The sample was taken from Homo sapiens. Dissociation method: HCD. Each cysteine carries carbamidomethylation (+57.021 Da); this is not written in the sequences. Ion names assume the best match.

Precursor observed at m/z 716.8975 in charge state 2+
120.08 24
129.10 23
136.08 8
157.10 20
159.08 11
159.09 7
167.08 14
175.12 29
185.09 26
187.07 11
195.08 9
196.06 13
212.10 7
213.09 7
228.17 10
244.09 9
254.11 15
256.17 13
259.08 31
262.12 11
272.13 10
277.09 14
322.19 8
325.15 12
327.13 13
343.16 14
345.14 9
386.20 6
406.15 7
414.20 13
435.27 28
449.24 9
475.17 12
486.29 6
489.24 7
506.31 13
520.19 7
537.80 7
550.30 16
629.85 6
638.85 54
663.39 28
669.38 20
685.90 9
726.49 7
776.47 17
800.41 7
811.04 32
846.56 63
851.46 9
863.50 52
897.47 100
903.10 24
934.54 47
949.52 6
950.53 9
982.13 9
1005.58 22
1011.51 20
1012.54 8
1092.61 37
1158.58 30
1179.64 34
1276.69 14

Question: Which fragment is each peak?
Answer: 175.12 [y1]; 435.27 [y3]; 550.30 [y4]; 663.39 [y5]; 776.47 [y6]; 863.50 [y7]; 934.54 [y8]; 1005.58 [y9]; 1092.61 [y10]; 1179.64 [y11]; 1276.69 [y12]; 638.85 [y12++]; 157.10 [b2]; 537.80 [y10-H2O++]; 629.85 [y12-H2O++]; 129.10 [a2]; 254.11 [internal-PSS-H2O]; 272.13 [internal-PSS]; 343.16 [internal-PSSA]; 414.20 [internal-PSSAA]; 120.08 [imm F]

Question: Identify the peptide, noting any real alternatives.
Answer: GVPSSAASLIDFLR - almost certain

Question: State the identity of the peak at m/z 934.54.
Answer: The peak at m/z 934.54 belongs to y8, i.e. the last 8 residues (ASLIDFLR), charge 1+.